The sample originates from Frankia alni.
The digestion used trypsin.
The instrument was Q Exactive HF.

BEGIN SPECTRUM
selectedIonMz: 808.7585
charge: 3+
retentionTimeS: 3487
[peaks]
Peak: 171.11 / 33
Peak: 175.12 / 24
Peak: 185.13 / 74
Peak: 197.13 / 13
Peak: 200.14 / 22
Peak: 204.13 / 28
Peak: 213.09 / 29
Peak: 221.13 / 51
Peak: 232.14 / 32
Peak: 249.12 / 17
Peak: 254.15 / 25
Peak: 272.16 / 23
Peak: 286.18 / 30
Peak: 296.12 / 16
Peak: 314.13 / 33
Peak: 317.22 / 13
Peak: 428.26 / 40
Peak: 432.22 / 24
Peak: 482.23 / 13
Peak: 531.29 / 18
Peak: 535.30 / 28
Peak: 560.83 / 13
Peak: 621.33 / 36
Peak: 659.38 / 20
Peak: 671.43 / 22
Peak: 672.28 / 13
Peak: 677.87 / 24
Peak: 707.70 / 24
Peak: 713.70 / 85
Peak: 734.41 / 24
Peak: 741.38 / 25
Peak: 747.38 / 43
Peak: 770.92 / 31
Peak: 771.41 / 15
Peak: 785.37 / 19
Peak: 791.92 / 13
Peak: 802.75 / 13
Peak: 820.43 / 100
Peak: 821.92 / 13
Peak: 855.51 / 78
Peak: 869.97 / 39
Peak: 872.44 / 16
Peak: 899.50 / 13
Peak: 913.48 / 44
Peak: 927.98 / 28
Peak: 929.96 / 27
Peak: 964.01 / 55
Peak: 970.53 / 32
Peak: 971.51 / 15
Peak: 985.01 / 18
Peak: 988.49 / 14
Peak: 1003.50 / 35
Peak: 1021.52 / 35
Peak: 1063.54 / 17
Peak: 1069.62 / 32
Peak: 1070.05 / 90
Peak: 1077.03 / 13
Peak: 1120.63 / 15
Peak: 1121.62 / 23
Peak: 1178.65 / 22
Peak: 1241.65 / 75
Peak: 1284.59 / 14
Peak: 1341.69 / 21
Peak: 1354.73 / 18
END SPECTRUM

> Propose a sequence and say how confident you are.
- LATPDTSVGDLIGDVDPVKVAEGR 99%

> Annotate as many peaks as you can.
171.11,internal IG
175.12,y1
185.13,b2
197.13,internal PV
213.09,internal PD
232.14,y2
286.18,b3
296.12,internal TPD-H2O
314.13,internal TPD
428.26,y8++
432.22,y4
531.29,y5
535.30,y10++
621.33,y12++
659.38,y6
677.87,y13++
713.70,y21+++
734.41,y14++
747.38,y22+++
791.92,y15++
802.75,p-H2O+++
820.43,y16++
855.51,y8
869.97,y17++
913.48,y18++
964.01,y19++
970.53,y9
1021.52,y20++
1070.05,y21++
1241.65,y12
1354.73,y13